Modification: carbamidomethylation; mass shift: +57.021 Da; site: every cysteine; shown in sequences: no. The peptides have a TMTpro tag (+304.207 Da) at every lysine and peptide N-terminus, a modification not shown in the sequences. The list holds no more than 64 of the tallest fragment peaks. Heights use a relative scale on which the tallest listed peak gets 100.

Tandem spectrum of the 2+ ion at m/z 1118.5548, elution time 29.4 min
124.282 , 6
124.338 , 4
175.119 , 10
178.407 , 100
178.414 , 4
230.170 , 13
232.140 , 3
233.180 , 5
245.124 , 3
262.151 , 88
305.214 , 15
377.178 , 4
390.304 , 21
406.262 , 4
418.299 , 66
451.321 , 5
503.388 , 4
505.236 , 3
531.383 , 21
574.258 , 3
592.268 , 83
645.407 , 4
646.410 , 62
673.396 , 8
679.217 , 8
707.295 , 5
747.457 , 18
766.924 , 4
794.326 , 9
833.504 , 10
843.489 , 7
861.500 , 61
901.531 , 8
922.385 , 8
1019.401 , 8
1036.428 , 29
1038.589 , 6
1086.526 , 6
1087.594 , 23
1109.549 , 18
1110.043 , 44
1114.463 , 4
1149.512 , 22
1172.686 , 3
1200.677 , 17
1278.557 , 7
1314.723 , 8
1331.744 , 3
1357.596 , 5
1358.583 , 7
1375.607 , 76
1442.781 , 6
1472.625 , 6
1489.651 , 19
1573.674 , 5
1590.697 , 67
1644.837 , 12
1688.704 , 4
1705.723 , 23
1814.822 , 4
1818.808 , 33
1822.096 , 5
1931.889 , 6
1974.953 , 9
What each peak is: y(1) +R = 175.119, y(2) +S = 262.151, y(3) +D = 377.178, y(4) +Q = 505.236, y(5) +S = 592.268, y(6) +D = 707.295, y(7) +S = 794.326, y(8) +Q = 922.385, y(9) +N = 1036.428, y(10) +I = 1149.512, y(11) +E = 1278.557, y(12) +P = 1375.607, y(13) +N = 1489.651, y(14) +T = 1590.697, y(15) +D = 1705.723, y(16) +L = 1818.808, b(1) +L = 418.299, b(2) +L = 531.383, b(3) +D = 646.410, b(4) +T = 747.457, b(5) +N = 861.500, b(7) +PE = 1087.594, b(8) +I = 1200.677, b(9) +N = 1314.723, b(10) +Q = 1442.781, b(12) +SD = 1644.837, b(15) +SQD = 1974.953, y(2)-NH3 = 245.124, y(5)-H2O = 574.258, y(9)-NH3 = 1019.401, y(12)-H2O = 1357.596, y(12)-NH3 = 1358.583, y(13)-NH3 = 1472.625, y(14)-NH3 = 1573.674, y(15)-NH3 = 1688.704, b(5)-H2O = 843.489, a(1) = 390.304, a(2) = 503.388, a(5) = 833.504, a(8) = 1172.686, precursor-H2O^2 = 1109.549, precursor-NH3^2 = 1110.043, intact tag = 305.214
Peptide: LLDTNPEINQSDSQDSR - very high, 99%
Calculated monoisotopic mass: 2235.0940 Da; Explained intensity: 82%; Bonds covered: 16 of 16; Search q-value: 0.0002; Protein: E3 ubiquitin-protein ligase TRIP12 (TRIP12, Q14669); Residues the ladder does not order: none

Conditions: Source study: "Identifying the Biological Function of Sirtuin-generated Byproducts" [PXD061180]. Source species: Homo sapiens. Sample conditions: strain: HCT116; material: cell lysate; extract: soluble fraction after 48-58 °C heat gradient; multiplexed treatments: water control, O-acetyl-ADP-ribose, ADP-ribose, nicotinamide, NAD, AMP (1 mM each). Protease for the digest: trypsin. Measured on Orbitrap Fusion Lumos (HCD).